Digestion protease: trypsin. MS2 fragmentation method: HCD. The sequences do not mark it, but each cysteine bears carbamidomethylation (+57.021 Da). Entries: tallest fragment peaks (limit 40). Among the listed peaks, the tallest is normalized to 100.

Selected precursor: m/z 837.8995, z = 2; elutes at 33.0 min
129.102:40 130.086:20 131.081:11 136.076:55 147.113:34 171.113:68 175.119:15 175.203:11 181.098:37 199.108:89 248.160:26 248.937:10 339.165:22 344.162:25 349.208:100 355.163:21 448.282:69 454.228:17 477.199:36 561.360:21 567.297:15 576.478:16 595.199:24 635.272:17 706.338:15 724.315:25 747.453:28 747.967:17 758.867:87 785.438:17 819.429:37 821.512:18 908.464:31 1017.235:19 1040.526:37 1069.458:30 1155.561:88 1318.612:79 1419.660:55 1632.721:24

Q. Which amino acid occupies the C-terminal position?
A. The residue is lysine (K).

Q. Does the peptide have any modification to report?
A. Negative.

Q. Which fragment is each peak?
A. 147.113 y1 +K; 248.160 y2 +T; 349.208 y3 +T; 448.282 y4 +V; 561.360 y5 +I; 1040.526 y9; 1155.561 y10 +D; 1318.612 y11 +Y; 1419.660 y12 +T; 758.867 y13²⁺ +P; 635.272 b6; 129.102 y1-H2O; 130.086 y1-NH3; 339.165 b4-H2O; 131.081 a2; 171.113 int PT-CO; 181.098 int PT-H2O; 199.108 int PT; 477.199 int PTYD; 136.076 immonium Y

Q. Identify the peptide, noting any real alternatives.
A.
1) ASPTYDSDNYIVTTK | secure, 99%

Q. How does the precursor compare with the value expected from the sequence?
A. A theoretical m/z of 837.8965 puts the error at +3.6 ppm.

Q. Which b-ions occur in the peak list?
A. b6.